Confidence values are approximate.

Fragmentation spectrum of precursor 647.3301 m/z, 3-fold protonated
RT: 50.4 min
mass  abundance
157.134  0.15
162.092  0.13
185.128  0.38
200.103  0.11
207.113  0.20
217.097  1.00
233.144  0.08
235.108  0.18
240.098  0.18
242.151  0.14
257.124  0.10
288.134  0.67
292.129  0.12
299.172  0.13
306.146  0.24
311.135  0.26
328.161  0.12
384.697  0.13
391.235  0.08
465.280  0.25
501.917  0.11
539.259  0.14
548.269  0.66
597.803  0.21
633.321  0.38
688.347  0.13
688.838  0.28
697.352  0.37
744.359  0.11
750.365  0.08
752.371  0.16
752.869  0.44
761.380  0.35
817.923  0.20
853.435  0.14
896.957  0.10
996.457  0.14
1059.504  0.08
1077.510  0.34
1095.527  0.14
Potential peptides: {"FSALQQAVPTESTDNR[+10.0083]R[+10.0083]": "near certain, 99%"}
Formula: C68[13C]12H130N18[15N]8O29; Calculated monoisotopic mass: 1938.9662 Da; Intensity explained: 84%; Bonds covered: 11 of 16; Source protein: Eukaryotic translation initiation factor 4 gamma 1 (EIF4G1, Q04637); Observed mass: 1938.968 Da; Residues the ladder does not order: P9-E11, S12-D14, N15-R16
Fragment assignments: b2-H2O = 217.097, b3-H2O = 288.134, y9^2+ = 548.269, y13-NH3^2+ = 752.869, y1 = 185.128, y11^2+ = 633.321, y12^2+ = 697.352, y13^2+ = 761.380, y9-H2O = 1077.510, y12-NH3^2+ = 688.838, y3 = 465.280, b3 = 306.146, y10^2+ = 597.803, y14^2+ = 817.923, a2 = 207.113, b2 = 235.108, y13-H2O^2+ = 752.371, y15^2+ = 853.435, int(LQ) = 242.151, y9 = 1095.527, y9-H2O^2+ = 539.259, int(QAV) = 299.172, y12-H2O^2+ = 688.347, y6^2+ = 384.697, int(QQA) = 328.161, int(QA) = 200.103, int(QQ) = 257.124, y16^2+ = 896.957, y3^2+ = 233.144

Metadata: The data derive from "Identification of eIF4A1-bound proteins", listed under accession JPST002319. The biological source of the sample is Homo sapiens. The study identifies proteins bound to the translation initiation factor eIF4A1 in HEK293 cells. Lysates from unlabelled naive cells and heavy-labelled cells expressing SBP-tagged eIF4A1 were subjected to streptavidin pulldown and pooled for a single SILAC LC-MS/MS analysis. Experimental condition: strain: HEK293; material: cells; extract: streptavidin pulldown; silac mix: light naive cells vs heavy SBP-tagged eIF4A1-expressing cells. Proteins were cut into peptides with trypsin. Analysis was carried out on Q Exactive.